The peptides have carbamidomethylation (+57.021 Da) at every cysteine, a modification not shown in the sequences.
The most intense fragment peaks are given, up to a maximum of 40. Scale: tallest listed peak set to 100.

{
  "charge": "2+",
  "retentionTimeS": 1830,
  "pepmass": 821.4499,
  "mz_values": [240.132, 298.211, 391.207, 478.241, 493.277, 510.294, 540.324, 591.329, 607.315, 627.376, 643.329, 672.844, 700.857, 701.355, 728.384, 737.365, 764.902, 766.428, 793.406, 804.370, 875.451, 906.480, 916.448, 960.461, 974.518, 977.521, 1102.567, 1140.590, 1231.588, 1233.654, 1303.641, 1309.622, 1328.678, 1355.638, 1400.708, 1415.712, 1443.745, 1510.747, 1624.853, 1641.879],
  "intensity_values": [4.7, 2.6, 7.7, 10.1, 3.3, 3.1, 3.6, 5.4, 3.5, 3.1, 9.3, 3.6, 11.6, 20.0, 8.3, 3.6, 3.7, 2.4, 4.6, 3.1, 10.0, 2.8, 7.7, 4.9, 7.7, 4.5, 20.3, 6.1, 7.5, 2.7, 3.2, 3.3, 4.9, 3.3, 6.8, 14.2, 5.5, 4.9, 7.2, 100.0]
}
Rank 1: VVVIESVLCPSHFR (near certain)
PTMs: only the fixed ones
Monoisotopic mass: 1640.8708 Da
Backbone bonds with an ion: 7 of 13
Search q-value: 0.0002
Protein match: Actin-related protein 10 (Actr10, Q9QZB7)
Residues: 89-102
Precursor neutral mass: 1640.885 Da
Residues the ladder does not order: L8-C9, P10-R14
Marked peaks: 298.211 (b3), 627.376 (b6), 643.329 (y5), 672.844 (y11^2), 916.448 (y7), 1102.567 (y9), 1231.588 (y10), 1443.745 (y12), 1641.879 (p)

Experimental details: Sample organism: Mus musculus. Cell lysis, YBX1 immunoprecipitation, SDS-PAGE, in-gel reduction (DTT), alkylation (iodoacetamide) and trypsin digestion, peptide extraction with acetonitrile/formic acid; LC-MS/MS on Q Exactive HF. Protein cleavage by trypsin. Spectra from Q Exactive HF, fragmentation method CID.